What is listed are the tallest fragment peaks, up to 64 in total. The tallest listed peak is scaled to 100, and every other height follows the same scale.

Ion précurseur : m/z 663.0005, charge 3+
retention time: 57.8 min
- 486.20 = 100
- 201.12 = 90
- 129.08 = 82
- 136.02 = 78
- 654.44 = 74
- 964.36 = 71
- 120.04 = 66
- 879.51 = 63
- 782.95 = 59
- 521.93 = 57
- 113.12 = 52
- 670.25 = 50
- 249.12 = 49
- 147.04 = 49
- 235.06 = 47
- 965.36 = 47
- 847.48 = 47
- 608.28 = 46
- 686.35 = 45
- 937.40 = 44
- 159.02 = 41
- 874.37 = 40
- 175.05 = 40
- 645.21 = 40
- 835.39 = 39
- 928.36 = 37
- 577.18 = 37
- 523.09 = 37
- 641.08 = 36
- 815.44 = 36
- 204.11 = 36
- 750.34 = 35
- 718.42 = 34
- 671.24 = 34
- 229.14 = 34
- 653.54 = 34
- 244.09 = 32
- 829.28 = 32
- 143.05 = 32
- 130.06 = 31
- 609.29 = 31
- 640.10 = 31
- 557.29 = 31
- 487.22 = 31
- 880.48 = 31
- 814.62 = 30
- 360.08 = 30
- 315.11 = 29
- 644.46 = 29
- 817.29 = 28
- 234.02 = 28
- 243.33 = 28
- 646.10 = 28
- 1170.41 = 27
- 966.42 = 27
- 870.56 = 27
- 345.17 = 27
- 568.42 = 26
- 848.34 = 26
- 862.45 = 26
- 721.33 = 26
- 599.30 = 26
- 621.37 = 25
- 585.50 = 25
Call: unknown
Measured neutral mass: 1985.980 Da

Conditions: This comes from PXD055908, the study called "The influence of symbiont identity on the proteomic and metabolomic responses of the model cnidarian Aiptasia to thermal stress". Source organism: Exaiptasia diaphana. Experimental condition: material: host tissue fraction (symbionts removed). Digestion of the proteins employed trypsin. Data were collected with HCD fragmentation on Orbitrap Fusion Lumos. Low-resolution MS/MS; allow 0.5 m/z on fragment masses.